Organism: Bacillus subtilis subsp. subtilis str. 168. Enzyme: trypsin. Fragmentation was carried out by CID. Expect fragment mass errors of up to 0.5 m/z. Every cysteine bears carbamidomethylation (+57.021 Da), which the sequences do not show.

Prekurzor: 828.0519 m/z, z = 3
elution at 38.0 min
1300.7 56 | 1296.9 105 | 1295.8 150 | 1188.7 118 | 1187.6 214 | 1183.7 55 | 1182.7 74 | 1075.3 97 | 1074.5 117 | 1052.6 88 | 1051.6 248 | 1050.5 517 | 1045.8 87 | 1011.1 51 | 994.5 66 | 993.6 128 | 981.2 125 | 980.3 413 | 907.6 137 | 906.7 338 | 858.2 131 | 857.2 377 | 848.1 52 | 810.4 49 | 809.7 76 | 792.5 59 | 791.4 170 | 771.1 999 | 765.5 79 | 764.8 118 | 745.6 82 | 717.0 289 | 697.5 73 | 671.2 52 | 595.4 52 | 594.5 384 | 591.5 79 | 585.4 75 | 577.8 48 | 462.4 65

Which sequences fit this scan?
GDYGMFVGKNIIHGSDSLESAER
Confidence in the match: 99%

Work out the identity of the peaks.
462.4 y_4+; 585.4 y_11-H2O++; 591.5 y_5+; 594.5 y_11++; 671.2 b_6+; 717.0 b_13++; 745.6 b_14++; 764.8 y_14++; 771.1 y_21+++; 791.4 y_7+; 792.5 y_7+ iso1; 848.1 y_16-H2O++; 857.2 y_16++; 906.7 y_8+ or y_17++; 980.3 y_18++; 993.6 y_9+; 994.5 y_9+ iso1; 1011.1 b_19++; 1045.8 y_19++ or b_20-H2O++; 1050.5 y_10+; 1074.5 y_20++; 1182.7 b_11+; 1183.7 b_11+ iso1; 1187.6 y_11+; 1188.7 y_11+ iso1; 1295.8 b_12+; 1296.9 b_12+ iso1; 1300.7 y_12+

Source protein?
Nucleoside diphosphate kinase (ndk, P31103), residues 104 to 126.